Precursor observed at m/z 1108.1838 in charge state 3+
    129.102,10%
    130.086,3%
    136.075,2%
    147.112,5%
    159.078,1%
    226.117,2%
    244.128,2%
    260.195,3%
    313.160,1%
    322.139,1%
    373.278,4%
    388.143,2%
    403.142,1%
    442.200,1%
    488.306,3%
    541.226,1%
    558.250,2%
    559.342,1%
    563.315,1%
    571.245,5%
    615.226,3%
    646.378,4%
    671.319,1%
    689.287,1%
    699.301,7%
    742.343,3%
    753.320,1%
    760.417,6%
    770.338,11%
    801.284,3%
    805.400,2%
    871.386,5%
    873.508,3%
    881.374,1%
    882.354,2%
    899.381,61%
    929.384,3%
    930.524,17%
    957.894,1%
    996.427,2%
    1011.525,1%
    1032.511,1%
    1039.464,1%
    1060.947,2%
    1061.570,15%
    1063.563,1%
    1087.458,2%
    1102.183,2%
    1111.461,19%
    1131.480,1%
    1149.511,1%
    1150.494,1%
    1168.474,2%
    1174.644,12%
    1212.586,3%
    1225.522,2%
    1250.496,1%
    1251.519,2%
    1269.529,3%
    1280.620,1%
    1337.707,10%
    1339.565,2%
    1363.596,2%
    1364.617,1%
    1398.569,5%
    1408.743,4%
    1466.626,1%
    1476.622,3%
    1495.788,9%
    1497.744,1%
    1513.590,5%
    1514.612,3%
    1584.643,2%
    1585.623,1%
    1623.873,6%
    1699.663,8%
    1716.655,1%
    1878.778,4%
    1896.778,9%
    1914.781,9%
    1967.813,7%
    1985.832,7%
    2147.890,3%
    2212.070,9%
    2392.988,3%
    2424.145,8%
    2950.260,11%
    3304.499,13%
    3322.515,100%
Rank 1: (+27.99)-QREEQAEPDGTEDADKSAYLMGLNSADLLK
Chance of being right: 90%
Other possibilities: none in contention
Formula: C138H220N38O55S
Precursor error: -0.3 ppm
Bond coverage: 28 of 29
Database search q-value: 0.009
Source protein: Myosin-6 (Myh6, Q02566)
Neutral mass: 3321.530 Da
Order not fixed by the main ion series: Q1-R2
Annotation: 147.112 = y1, 260.195 = y2, 373.278 = y3, 488.306 = y4, 559.342 = y5, 646.378 = y6, 760.417 = y7, 873.508 = y8, 930.524 = y9, 1061.570 = y10, 1174.644 = y11, 1337.707 = y12, 1408.743 = y13, 1495.788 = y14, 1623.873 = y15, 2212.070 = y21, 2424.145 = y23, 1212.586 = y23 2+, 313.160 = b2, 442.200 = b3, 571.245 = b4, 699.301 = b5, 770.338 = b6, 899.381 = b7, 996.427 = b8, 1111.461 = b9, 1168.474 = b10, 1269.529 = b11, 1398.569 = b12, 1513.590 = b13, 1584.643 = b14, 1699.663 = b15, 1914.781 = b17, 957.894 = b17 2+, 1985.832 = b18, 1131.480 = b20 2+, 2392.988 = b21, 1225.522 = b22 2+, 2950.260 = b27, 129.102 = y1-H2O, 130.086 = y1-NH3, 753.320 = b6-NH3, 881.374 = b7-H2O, 882.354 = b7-NH3, 1251.519 = b11-H2O, 1896.778 = b17-H2O, 1967.813 = b18-H2O, 1466.626 = b27-H2O 2+, 742.343 = a6, 871.386 = a7, 1102.183 = prec-H2O 3+, 3322.515 = prec, 159.078 = internal-GT, 244.128 = internal-DK, 322.139 = internal-SAY, 388.143 = internal-NSAD, 403.142 = internal-DGTE, 615.226 = internal-PDGTED, 136.075 = imm(Y)

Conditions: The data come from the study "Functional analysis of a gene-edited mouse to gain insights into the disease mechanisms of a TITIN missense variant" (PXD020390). Origin (species): Mus musculus. The study characterises a CRISPR-edited mouse carrying the titin A178D missense variant, which is linked to non-compaction and dilated cardiomyopathy, to find the disease mechanism. Unsupervised proteomics compared hearts from wild-type and homozygous A178D littermates, with the myofilament and cytoplasmic protein fractions analysed separately. Experimental condition: material: heart. Proteins were digested with trypsin. Spectra were acquired on Q Exactive.